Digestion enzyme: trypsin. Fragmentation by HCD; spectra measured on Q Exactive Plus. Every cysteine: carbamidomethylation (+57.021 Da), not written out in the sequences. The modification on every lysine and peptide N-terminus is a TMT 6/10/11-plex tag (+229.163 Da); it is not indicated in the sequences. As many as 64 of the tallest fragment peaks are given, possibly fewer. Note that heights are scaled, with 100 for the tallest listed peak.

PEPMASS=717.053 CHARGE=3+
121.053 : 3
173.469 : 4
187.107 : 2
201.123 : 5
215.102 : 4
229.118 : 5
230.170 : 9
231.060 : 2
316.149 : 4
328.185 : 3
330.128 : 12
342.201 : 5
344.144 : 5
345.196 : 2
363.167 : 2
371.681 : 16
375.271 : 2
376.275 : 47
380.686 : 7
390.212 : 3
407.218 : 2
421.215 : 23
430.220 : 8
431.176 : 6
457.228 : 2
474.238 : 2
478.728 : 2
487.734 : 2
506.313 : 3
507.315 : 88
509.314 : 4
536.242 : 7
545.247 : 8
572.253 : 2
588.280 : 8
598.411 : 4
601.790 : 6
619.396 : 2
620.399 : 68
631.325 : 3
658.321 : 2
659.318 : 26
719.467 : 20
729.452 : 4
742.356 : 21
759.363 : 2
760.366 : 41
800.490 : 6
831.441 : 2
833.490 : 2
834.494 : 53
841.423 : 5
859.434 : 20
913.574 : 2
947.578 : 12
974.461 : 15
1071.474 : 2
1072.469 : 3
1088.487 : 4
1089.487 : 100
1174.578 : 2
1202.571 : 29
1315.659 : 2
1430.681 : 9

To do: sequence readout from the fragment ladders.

In neutral form, the 3+ precursor at m/z 717.053 has a mass of 2148.137 Da.

Stepping through the y ions from the C-terminus, beginning from water plus a proton (19.018):
y1 376.275: +357.257 = K(+229.16)
y2 507.315: +131.040 = M
y3 620.399: +113.084 = L/I
y4 719.467: +99.068 = V
y5 834.494: +115.027 = D
y6 947.578: +113.084 = L/I
Interval from the last y ion to the full peptide (MH+): 1201.57 = an unassigned stretch

With a proton (1.007) as the starting point, the b ladder from the N-terminus reads:
b1 345.196: +344.189 = D with the terminal +229.16
b2 474.238: +129.042 = E
b3 588.280: +114.042 = N
b4 659.318: +71.038 = A
b5 760.366: +101.048 = T
b6 859.434: +99.068 = V
b7 974.461: +115.027 = D
b8 1089.487: +115.026 = D
b9 1202.571: +113.084 = L/I
b10 1315.659: +113.088 = L/I
b11 1430.681: +115.022 = D

The peptide matched here is DENATVDDLIDVIMK; its mass is calculated as 2148.139 Da. Telling L from I takes more than these masses.

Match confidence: firm
Fragment annotation:
b8: 1089.49
y2: 507.32
y3: 620.40
y5: 834.49
y1: 376.28
b5: 760.37
b9: 1202.57
b4: 659.32
b5-H2O: 742.36
y4: 719.47
b6: 859.43
b7: 974.46
internal VDD: 330.13
y6: 947.58
b11: 1430.68
cleaved tag: 230.17
b3: 588.28
internal TVDD: 431.18
b6-H2O: 841.42
internal DDL: 344.14
internal DL: 229.12
internal TV: 201.12
internal DLI: 342.20
internal VD: 215.10
internal TVD: 316.15
internal IDV: 328.19
b8-NH3: 1072.47
a4: 631.33
b2: 474.24
internal VD-CO: 187.11
b8-H2O: 1071.47
internal DD: 231.06
a6: 831.44
b10: 1315.66
internal DDLI: 457.23
b1: 345.20
a9: 1174.58